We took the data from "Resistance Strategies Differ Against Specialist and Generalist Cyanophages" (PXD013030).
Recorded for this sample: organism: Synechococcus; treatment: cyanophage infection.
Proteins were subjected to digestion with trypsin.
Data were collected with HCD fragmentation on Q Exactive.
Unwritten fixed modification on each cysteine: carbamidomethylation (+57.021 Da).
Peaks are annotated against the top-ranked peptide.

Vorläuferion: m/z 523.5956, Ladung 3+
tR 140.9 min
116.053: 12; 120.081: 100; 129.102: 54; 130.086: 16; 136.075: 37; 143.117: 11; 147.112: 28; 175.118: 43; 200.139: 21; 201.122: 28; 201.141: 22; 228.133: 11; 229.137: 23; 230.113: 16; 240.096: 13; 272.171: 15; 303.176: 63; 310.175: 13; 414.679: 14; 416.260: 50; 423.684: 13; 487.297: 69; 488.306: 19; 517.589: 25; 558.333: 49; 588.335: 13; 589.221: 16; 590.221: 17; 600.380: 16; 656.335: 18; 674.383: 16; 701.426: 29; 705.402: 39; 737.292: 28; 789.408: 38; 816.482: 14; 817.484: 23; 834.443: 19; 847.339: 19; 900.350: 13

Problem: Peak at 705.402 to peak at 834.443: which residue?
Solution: Spacing 129.041 -> glutamate (E), residue mass 129.043.

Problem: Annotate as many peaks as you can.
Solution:
- 175.118: y1
- 303.176: y3
- 416.260: y4
- 487.297: y5
- 558.333: y6
- 705.402: y7
- 834.443: y8
- 656.335: y12++
- 240.096: b2-H2O
- 589.221: b5-H2O
- 847.339: b7-NH3
- 423.684: b7-H2O++
- 230.113: a2
- 517.589: prec-H2O+++
- 120.081: Imm-F

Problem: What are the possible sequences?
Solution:
1. QEFSDKEFAAIGAR, 99%

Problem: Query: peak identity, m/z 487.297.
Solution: m/z: 487.297 | Ion: y5 | Description: the last 5 residues (AIGAR), charge 1+

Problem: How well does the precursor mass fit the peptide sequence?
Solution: Since the calculated m/z is 523.5950, the error works out to +1.2 ppm.

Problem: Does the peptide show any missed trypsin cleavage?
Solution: Number missed: 1, directly after K6.

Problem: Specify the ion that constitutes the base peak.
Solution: m/z 120.081 is identified as Imm-F, representing the immonium ion of phenylalanine.